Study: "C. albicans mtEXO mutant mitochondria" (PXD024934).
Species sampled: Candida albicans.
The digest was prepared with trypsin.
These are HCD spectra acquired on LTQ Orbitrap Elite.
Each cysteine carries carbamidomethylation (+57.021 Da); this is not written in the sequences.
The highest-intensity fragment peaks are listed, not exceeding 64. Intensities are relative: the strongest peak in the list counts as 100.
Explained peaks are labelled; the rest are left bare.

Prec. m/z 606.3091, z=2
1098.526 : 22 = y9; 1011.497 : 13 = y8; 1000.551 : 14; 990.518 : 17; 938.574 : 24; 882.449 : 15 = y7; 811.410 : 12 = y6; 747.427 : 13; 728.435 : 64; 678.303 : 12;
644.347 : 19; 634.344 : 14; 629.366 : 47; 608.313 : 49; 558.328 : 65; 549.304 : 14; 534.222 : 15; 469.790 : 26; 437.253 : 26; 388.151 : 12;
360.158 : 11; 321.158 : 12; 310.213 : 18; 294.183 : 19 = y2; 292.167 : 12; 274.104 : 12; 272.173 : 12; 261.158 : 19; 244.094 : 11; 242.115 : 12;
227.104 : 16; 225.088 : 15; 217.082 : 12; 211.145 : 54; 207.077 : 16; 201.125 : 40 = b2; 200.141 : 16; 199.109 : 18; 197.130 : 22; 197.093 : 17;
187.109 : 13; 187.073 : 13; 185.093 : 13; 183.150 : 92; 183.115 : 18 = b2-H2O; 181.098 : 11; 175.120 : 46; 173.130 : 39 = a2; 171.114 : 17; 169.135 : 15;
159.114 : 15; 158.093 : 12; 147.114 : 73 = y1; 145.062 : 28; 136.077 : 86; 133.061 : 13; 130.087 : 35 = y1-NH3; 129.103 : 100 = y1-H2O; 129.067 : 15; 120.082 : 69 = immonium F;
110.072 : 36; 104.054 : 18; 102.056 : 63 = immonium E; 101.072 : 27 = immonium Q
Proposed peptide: ISEANQQFFK
Assignment confidence: 0.99
Other possibilities: none close
Modifications: none; Theoretical neutral mass: 1210.5982 Da; Precursor error: +4.5 ppm; Matched intensity: 32%; Cleavages seen: 6 of 9; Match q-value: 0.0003; Protein: Vacuolar protein 14 C-terminal Fig4-binding domain-containing protein (CAALFM_CR08430WA, Q5A352); Location: 596-605; Observed mass: 1210.604 Da; Residues the ladder does not order: N5-F8
Further peaks fit a co-eluting peptide: SGEPIVAPSLNK, 2+, precursor 606.34. Ions: 145.062 (b2); 261.158 (y2); 274.104 (b3); 558.328 (y5); 629.366 (y6); 728.435 (y7); 938.574 (y9)